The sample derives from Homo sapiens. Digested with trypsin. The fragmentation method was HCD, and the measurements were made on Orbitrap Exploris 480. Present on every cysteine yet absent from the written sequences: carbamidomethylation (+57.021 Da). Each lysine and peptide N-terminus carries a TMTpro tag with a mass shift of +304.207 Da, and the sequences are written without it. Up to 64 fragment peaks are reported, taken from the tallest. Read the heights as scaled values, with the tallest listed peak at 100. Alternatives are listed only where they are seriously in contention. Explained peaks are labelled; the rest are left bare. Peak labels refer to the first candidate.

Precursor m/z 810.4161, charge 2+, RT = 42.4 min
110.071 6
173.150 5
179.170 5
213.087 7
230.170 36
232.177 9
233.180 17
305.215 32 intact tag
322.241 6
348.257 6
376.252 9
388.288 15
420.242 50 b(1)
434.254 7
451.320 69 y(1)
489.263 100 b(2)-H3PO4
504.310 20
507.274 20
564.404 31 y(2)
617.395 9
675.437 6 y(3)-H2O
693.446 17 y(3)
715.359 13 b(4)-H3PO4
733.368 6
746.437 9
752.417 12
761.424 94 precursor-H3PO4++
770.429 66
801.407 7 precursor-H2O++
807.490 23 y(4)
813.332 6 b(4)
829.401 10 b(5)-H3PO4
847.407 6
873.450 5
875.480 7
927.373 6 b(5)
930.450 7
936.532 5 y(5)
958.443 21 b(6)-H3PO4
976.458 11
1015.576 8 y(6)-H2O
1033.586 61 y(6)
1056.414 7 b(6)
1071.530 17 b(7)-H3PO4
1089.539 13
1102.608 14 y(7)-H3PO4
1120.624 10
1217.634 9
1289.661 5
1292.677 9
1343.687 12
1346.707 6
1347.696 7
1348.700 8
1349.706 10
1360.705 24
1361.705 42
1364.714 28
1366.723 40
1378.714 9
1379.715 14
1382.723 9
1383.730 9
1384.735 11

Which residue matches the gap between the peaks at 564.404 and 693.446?
Observed 129.042, residue mass 129.043, matched to glutamate (E).

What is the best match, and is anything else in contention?
DS[Phospho]PENELK
Probability: 99%